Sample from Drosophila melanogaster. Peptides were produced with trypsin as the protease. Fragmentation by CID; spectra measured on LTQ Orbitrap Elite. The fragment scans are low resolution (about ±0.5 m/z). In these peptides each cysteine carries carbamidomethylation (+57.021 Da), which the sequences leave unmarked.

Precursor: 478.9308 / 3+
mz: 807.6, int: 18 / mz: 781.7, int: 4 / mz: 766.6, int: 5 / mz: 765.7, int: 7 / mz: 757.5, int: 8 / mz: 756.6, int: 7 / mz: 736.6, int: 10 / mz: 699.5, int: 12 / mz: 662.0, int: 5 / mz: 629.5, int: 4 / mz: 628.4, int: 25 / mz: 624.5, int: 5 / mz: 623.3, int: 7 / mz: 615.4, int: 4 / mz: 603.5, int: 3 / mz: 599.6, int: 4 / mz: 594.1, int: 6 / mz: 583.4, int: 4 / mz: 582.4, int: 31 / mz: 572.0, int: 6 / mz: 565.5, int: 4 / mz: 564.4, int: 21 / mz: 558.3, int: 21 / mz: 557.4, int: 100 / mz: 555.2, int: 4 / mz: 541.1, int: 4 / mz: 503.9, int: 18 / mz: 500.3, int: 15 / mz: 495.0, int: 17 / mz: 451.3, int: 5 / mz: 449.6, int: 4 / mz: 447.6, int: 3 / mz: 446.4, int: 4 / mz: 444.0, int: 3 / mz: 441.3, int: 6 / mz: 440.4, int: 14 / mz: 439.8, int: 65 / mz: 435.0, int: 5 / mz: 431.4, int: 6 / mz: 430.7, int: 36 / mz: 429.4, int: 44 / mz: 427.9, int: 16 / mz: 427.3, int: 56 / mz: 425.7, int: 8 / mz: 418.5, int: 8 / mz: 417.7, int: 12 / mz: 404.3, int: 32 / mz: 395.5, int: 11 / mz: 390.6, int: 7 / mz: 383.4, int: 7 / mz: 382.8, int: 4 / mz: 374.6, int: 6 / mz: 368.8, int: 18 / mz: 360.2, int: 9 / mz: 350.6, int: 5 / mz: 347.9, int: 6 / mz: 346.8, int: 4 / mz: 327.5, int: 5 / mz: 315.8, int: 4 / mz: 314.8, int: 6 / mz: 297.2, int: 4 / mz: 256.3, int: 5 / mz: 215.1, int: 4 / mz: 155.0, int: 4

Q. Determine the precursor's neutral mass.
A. Take the m/z, subtract 1.00728, multiply what remains by 3, and you get 1433.771 Da.

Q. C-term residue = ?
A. Lysine (K)

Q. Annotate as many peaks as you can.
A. [(429.4, "y4"), (500.3, "y5"), (557.4, "y6"), (628.4, "y7"), (699.5, "y8"), (756.6, "y9"), (427.3, "y10 2+"), (582.4, "b6"), (736.6, "b8"), (368.8, "b8 2+"), (807.6, "b9"), (404.3, "b9 2+"), (439.8, "b10 2+"), (503.9, "b12 2+"), (564.4, "b6-H2O"), (395.5, "b9-H2O 2+"), (495.0, "b12-H2O 2+"), (558.3, "y6 iso1"), (583.4, "b6 iso1"), (629.5, "y7 iso1")]

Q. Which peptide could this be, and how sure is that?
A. LGRPGTPGAAGAPGQK
Confidence: 99%

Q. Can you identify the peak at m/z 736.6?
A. For m/z 736.6, the assignment is b8: the first 8 residues (LGRPGTPG), charge 1+.

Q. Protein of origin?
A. Collagen alpha-1(IV) chain (Col4a1, P08120), residues 530 to 545; the same sequence is also encoded elsewhere (other genes: 1).